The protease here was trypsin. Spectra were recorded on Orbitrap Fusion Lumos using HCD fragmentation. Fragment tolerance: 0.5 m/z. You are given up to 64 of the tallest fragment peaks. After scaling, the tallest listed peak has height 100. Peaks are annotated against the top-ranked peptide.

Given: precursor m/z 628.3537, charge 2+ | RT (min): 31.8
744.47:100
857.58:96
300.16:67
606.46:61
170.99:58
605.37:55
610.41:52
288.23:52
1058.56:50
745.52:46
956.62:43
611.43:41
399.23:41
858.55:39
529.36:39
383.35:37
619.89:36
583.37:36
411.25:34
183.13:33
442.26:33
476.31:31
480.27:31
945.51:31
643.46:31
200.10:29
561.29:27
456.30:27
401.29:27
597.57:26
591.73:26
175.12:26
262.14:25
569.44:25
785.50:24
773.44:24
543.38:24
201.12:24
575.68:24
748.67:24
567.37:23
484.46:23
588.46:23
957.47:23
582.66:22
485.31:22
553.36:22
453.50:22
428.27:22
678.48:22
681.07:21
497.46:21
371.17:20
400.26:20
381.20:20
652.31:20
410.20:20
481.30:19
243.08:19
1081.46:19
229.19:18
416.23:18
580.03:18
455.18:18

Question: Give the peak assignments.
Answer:
y1: 175.12
b3: 300.16
b4-H2O: 381.20
b4: 399.23
y4: 442.26
a5: 484.46
y5: 529.36
y10^2+: 543.38
y6: 643.46
y7: 744.47
y7 isotope: 745.52
y8: 857.58
y8 isotope: 858.55
y9: 956.62
y9 isotope: 957.47

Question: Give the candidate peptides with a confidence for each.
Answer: GIEVLTNSPAVR
Assignment confidence: 99%
Competing matches: -

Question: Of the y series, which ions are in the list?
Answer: y1, y4, y5, y6, y7, y8, y9 and y10.

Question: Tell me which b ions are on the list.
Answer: b3 and b4.

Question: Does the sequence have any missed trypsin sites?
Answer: The peptide contains none.

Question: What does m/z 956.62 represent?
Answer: For m/z 956.62, the assignment is y9: the last 9 residues (VLTNSPAVR), charge 1+.